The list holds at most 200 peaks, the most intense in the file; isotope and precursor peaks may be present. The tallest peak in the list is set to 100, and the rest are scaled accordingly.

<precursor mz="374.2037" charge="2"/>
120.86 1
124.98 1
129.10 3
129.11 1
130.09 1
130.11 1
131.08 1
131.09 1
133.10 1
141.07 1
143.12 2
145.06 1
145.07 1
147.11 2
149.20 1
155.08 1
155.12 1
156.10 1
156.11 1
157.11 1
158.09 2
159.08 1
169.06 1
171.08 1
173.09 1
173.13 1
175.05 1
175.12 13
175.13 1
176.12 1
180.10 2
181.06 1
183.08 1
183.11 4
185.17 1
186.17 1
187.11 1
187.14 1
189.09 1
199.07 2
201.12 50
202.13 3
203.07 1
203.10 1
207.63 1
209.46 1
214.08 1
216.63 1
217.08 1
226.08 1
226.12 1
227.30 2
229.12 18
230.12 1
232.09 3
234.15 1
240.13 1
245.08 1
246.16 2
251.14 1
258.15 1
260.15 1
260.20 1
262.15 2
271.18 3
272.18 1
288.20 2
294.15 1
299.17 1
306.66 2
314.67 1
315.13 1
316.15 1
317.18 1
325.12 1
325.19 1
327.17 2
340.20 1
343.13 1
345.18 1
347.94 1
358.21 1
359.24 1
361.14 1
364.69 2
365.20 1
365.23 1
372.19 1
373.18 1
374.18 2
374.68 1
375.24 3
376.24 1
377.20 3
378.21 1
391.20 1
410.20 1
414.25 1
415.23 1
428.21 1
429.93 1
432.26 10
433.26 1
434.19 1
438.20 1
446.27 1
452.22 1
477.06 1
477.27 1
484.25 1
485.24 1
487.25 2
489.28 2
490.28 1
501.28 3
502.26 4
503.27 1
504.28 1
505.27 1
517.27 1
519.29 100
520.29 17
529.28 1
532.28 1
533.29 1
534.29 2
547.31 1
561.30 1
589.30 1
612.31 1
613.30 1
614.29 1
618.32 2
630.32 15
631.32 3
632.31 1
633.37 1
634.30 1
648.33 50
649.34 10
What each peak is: 519.29 [y5], 201.12 [a2], 648.33 [y6], 229.12 [b2], 520.29 [y5 iso1], 630.32 [y6-H2O], 175.12 [y1], 432.26 [y4], 649.34 [y6 iso1], 502.26 [y5-NH3], 631.32 [y6-H2O iso1], 271.18 [y2-NH3], 501.28 [y5-H2O], 202.13 [a2 iso1], 232.09 [int SGS], 158.09 [y1-NH3], 288.20 [y2], 199.07 [int ES-H2O], 358.21 [y3-NH3], 415.23 [y4-NH3], 433.26 [y4 iso1], 230.12 [b2 iso1], 345.18 [int SGSI], 214.08 [int SGS-H2O], 251.14 [y5-H2O^2], 176.12 [y1 iso1], 365.20 [precursor-H2O^2], 260.15 [y5^2], 145.06 [int SG], 217.08 [int ES], 361.14 [int ESGS], 240.13 [int GSI-H2O], 414.25 [y4-H2O], 216.63 [y4^2], 207.63 [y4-H2O^2], 258.15 [int GSI], 189.09 [int ES-CO], 316.15 [b3], 272.18 [y2-NH3 iso1], 503.27 [y5-NH3 iso1], 157.11 [y1-H2O], 129.11 [immonium R]
Peptide: VESGSIR
ID confidence: 0.99
Other contenders: none
Calculated mass: 746.3923 Da
Cleavages seen: 5 of 6
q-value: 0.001
Measured neutral mass: 746.393 Da
Residues the ladder does not order: G4-S5

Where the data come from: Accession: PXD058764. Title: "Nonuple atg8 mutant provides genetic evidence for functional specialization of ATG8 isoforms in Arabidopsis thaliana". Species sampled: Arabidopsis thaliana. Sample conditions: strain: Col-0; material: seedlings, 7-day-old; extract: streptavidin pull-down of biotinylated proteins, on-bead trypsin digest. Protease used: trypsin. How were the spectra acquired? On Orbitrap Exploris 480, using HCD.